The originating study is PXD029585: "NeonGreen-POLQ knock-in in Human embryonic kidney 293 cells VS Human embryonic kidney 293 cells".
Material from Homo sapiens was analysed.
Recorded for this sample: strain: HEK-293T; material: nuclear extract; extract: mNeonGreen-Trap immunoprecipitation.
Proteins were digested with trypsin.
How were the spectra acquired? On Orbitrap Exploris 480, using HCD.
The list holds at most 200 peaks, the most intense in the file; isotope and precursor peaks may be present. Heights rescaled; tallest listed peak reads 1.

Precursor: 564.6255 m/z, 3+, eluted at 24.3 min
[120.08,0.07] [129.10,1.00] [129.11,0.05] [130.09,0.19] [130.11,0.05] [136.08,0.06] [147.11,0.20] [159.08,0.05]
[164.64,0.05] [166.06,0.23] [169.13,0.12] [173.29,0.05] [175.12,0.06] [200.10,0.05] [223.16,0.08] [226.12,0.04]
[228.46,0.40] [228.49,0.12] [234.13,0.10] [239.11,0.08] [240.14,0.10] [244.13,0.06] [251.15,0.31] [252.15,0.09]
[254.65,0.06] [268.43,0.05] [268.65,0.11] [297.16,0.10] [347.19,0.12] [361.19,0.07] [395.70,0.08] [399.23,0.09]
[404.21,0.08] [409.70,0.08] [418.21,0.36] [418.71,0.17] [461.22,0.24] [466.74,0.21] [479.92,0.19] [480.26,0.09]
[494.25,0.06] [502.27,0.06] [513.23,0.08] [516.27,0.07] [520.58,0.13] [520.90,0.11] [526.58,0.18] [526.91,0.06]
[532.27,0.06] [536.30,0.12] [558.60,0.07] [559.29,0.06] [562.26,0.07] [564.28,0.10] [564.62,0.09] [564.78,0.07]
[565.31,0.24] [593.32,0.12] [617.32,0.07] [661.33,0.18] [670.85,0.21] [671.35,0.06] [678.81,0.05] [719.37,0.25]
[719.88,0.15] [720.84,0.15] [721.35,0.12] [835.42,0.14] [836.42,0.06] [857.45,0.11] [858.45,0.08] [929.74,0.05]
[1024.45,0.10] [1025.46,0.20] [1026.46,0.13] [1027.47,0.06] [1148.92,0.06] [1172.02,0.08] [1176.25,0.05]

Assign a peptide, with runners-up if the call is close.
RELHGQNPVVTPCNK (high)

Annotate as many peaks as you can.
y(1)-H2O: 129.10
b(7)²⁺: 418.21
y(4): 461.22
b(8)²⁺: 466.74
y(1): 147.11
y(1)-NH3: 130.09
y(6): 661.33
b(7)²⁺ isotope: 418.71
b(7): 835.42
b(5): 593.32
b(4): 536.30
y(8): 857.45
b(4)²⁺: 268.65
b(5)²⁺: 297.16
b(3): 399.23
b(7)-NH3²⁺: 409.70
y(8) isotope: 858.45
y(5): 562.26
b(6)²⁺: 361.19
b(9)²⁺: 516.27
b(7) isotope: 836.42
y(2)-NH3: 244.13
a(1): 129.11
y(1)-H2O isotope: 130.11

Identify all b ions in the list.
b3, b4, b5, b6, b7, b8 and b9.